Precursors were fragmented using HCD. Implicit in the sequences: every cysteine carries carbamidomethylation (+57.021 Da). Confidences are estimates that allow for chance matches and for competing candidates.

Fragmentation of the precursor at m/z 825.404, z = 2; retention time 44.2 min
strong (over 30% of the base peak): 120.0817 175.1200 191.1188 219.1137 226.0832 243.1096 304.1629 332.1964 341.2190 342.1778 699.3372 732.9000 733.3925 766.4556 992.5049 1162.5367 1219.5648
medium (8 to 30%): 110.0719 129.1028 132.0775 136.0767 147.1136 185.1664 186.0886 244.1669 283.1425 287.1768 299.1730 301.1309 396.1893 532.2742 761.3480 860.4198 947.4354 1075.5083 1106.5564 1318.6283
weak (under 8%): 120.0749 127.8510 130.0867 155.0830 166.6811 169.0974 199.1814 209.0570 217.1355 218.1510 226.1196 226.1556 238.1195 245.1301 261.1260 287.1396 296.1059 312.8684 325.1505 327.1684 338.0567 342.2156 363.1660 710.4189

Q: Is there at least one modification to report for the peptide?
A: No modifications to list.

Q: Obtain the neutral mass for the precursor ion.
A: That works out to 1648.793 Da: (m/z − 1.00728) × 2.

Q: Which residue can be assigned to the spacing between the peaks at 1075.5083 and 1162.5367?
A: A difference of 87.0284 is observed; it matches serine (S), residue mass 87.0320.

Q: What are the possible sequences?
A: FALVGSGASVNDLDER
ID confidence: high, 90%
Other candidates: -

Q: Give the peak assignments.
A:
| m/z | ion |
|---|---|
| 120.0817 | immonium F |
| 175.1200 | y1 |
| 191.1188 | a2 |
| 219.1137 | b2 |
| 287.1396 | y2-NH3 |
| 304.1629 | y2 |
| 332.1964 | b3 |
| 341.2190 | int(ALVG) |
| 532.2742 | y4 |
| 761.3480 | y6 |
| 860.4198 | y7 |
| 947.4354 | y8 |
| 1075.5083 | y10 |
| 1162.5367 | y11 |
| 1219.5648 | y12 |
| 1318.6283 | y13 |